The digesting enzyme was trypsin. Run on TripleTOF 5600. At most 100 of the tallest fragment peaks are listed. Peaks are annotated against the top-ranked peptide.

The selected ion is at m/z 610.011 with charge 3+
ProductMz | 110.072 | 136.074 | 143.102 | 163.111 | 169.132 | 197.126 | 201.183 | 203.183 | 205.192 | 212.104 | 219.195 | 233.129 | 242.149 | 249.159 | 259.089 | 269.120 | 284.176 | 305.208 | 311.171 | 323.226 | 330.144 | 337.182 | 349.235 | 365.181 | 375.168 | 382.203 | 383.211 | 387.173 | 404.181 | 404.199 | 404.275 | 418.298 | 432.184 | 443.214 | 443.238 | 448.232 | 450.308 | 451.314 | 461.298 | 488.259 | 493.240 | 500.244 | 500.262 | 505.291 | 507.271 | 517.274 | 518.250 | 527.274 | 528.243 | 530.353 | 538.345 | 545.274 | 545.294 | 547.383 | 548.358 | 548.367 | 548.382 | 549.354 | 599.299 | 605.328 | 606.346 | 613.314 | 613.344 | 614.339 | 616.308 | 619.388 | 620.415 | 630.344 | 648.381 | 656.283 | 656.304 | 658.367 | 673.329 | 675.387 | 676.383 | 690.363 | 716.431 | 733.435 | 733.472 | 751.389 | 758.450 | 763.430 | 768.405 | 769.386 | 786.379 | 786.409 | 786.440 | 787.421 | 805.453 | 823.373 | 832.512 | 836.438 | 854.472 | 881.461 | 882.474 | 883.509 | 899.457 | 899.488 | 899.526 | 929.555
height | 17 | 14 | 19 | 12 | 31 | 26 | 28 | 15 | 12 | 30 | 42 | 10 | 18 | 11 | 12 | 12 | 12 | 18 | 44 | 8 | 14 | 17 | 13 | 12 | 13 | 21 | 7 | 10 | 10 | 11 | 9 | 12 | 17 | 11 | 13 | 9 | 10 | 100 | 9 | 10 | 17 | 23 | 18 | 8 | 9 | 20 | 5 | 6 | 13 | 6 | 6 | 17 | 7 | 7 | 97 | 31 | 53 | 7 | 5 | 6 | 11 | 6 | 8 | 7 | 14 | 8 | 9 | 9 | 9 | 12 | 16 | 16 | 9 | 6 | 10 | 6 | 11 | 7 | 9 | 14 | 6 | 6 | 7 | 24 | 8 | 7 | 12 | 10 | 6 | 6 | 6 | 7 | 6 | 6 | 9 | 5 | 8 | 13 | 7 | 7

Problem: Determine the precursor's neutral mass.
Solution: From (m/z − 1.00728) × 3 we get 1827.011 Da.

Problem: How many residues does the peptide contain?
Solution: 14 residues long.

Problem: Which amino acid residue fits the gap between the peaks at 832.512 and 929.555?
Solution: The gap comes to 97.043. The residue that fits is proline (P), residue mass 97.053.

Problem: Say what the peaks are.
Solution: Y immonium (136.074), int GPN (269.120), cleaved tag (305.208), int PVN (311.171), b4-NH3 (365.181), int PNY (375.168), b4 (382.203), b4 isotope (383.211), int GPNY (432.184), y1 (451.314), a5 (517.274), b5-H2O (527.274), b5-NH3 (528.243), y2-H2O (530.353), b5 (545.274), y2 (548.367), int PNYLQ (616.308), y3 (619.388), b6 (658.367), y4-NH3 (716.431), y4 (733.435), b7-H2O (768.405), b7-NH3 (769.386), b7 (786.409), y5 (832.512), b8-H2O (881.461), b8-NH3 (882.474), b8 (899.488), y6 (929.555)

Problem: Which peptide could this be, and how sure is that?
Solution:
- LGPNYLQIPVNAPK(itraq8) [90%]
- LGPNYLQLPVNAPK(itraq8) [10%]

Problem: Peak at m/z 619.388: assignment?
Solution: mz=619.388; ion=y3; description=the last 3 residues (APK), charge 1+

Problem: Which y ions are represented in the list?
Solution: y1, y2, y3, y4, y5 and y6.

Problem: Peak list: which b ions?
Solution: b4, b5, b6, b7 and b8.